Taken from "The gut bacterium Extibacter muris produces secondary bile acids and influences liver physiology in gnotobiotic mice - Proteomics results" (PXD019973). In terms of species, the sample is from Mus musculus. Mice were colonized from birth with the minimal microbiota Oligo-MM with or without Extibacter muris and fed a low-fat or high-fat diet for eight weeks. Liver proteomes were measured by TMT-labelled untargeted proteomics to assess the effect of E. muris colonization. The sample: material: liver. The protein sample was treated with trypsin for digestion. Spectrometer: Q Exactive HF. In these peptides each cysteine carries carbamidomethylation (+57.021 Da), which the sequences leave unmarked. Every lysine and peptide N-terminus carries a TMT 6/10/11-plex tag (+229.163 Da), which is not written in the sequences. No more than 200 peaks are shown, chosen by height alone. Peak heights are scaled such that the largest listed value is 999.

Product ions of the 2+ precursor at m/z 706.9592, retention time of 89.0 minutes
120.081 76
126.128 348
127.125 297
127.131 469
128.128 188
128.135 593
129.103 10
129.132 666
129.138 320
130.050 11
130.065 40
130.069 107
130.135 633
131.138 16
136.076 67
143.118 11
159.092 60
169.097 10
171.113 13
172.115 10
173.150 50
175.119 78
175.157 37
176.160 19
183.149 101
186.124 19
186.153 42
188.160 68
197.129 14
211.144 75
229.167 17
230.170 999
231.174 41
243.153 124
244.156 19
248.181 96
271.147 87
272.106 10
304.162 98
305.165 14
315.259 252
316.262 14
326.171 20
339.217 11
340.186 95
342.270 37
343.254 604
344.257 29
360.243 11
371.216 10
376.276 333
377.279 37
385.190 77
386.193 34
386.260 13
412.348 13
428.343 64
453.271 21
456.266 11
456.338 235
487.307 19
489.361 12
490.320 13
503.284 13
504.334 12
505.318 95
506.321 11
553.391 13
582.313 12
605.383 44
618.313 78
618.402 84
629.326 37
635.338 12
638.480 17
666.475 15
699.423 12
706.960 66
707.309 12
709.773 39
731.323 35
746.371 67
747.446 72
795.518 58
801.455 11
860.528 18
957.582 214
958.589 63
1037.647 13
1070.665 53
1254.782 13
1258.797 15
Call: LLPLELEK (fairly confident)
Elemental formula: C61[13C]8H119N11[15N]2O17
Theoretical neutral mass: 1411.9056 Da
Matched intensity: 79%
Backbone bonds with an ion: 7 of 7
Neutral mass: 1411.904 Da
Order taken from the database: none
Matched peaks:
126.128	reporter ion
127.125	reporter ion
127.131	reporter ion
128.128	reporter ion
128.135	reporter ion
129.132	reporter ion
129.138	reporter ion
130.135	reporter ion
131.138	reporter ion
183.149	internal-LP-CO
211.144	internal-LP
230.170	intact tag
231.174	intact tag 13C
315.259	a1
316.262	a1 13C
340.186	internal-PLE
343.254	b1
344.257	b1 13C
376.276	y1
377.279	y1 13C
428.343	a2
453.271	internal-LPLE
456.338	b2
487.307	y2-H2O
505.318	y2
506.321	y2 13C
553.391	b3
582.313	internal-PLELE
618.402	y3
638.480	a4
666.475	b4
706.960	precursor 2+
747.446	y4
795.518	b5
860.528	y5
957.582	y6
958.589	y6 13C
1037.647	b7
1070.665	y7